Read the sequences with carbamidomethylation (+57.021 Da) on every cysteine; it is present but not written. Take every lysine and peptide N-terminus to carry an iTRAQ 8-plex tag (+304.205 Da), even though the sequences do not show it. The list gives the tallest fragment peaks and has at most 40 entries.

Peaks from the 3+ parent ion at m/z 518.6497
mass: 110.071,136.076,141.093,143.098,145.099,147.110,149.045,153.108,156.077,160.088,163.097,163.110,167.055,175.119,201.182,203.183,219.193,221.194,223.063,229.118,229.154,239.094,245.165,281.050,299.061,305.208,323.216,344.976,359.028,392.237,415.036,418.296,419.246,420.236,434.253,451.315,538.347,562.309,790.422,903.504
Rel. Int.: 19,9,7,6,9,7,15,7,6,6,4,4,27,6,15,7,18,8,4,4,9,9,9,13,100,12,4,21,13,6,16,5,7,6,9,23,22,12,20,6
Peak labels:
m/z 451.315: y1 +K
m/z 538.347: y2 +S
m/z 434.253: b1 +E
m/z 562.309: b2 +Q
m/z 790.422: b4 +ID
m/z 903.504: b5 +L
Match: EQIDLISK (high)
Elemental formula: C55[13C]14H120N16[15N]2O21
Calculated monoisotopic mass: 1552.9286 Da
Precursor mass error: -0.8 ppm
Bond coverage: 6 of 7
Organism: Penaeus vannamei
Precursor neutral mass: 1552.927 Da

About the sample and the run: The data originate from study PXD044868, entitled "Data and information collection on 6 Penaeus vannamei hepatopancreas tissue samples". This sample is of Penaeus vannamei origin. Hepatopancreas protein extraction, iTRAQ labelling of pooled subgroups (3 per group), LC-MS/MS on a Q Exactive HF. The sample: material: hepatopancreas; treatment: white spot syndrome virus infection; time: 12 h post infection. Protease for the digest: trypsin. The data come from Q Exactive HF.